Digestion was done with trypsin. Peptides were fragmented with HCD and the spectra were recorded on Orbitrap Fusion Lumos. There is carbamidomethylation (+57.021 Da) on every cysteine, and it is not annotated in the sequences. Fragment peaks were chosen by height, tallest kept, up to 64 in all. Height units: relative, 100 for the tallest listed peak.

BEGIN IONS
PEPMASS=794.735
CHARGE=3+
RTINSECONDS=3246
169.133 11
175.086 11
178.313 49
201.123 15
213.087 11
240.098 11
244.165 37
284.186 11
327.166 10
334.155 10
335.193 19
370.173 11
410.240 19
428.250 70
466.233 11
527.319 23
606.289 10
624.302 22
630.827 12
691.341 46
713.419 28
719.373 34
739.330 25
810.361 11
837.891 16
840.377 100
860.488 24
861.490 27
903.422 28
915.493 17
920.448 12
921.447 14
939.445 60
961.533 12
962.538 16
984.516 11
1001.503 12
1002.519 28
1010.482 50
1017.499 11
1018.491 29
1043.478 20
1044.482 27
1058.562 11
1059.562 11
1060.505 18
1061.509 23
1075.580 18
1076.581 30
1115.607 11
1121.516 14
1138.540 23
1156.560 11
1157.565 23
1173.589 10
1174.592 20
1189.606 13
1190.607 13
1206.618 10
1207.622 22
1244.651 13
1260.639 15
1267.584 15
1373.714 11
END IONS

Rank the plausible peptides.
LKQDSFPVSLEQAVTDSAMTSK (prob. 0.99)

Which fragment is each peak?
335.193 y3
370.173 y7²⁺
466.233 y4
606.289 y6-H2O
624.302 y6
719.373 b6
739.330 y7
840.377 y8
915.493 b8
939.445 y9
984.516 b9-H2O
1002.519 b9
1010.482 y10
1115.607 b10
1121.516 y11-NH3
1138.540 y11
1244.651 b11
1267.584 y12

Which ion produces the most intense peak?
The m/z 840.377 peak is y8, meaning the last 8 residues (TDSAMTSK), charge 1+.